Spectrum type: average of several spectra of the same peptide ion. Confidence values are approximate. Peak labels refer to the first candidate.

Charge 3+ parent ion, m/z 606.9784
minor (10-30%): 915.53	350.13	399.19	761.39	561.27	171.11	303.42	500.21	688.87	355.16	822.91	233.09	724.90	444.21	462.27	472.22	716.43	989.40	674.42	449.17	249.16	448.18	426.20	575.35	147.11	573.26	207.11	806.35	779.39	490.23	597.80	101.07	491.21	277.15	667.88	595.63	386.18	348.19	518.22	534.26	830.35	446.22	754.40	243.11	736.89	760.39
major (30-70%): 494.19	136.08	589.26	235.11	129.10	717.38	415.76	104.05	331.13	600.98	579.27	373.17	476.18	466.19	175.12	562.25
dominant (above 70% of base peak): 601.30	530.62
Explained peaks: 136.08 (Y immonium) | 175.12 (y1) | 386.18 (b3) | 415.76 (y7^2) | 462.27 (y4) | 530.62 (y14^3) | 573.26 (b10^2) | 575.35 (y5) | 600.98 (p-18^3) | 601.30 (p-17^3) | 674.42 (y6) | 688.87 (y12^2) | 717.38 (y13^2) | 779.39 (b14^2) | 822.91 (b15^2) | 989.40 (b9)
Putative peptide: NDRGPYGNDRVISLSR
How sure: 99%
Formula: C75H123N27O26; Intensity explained: 34%; Bond coverage: 9 of 15; Protein: Endolytic peptidoglycan transglycosylase RlpA (rlpA, P10100); Residues: 135-150; Residues whose order the peaks leave open: N1-D2, P5-D9, S13-L14

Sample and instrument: The sample analysed here came from Escherichia coli. Fragmented by HCD.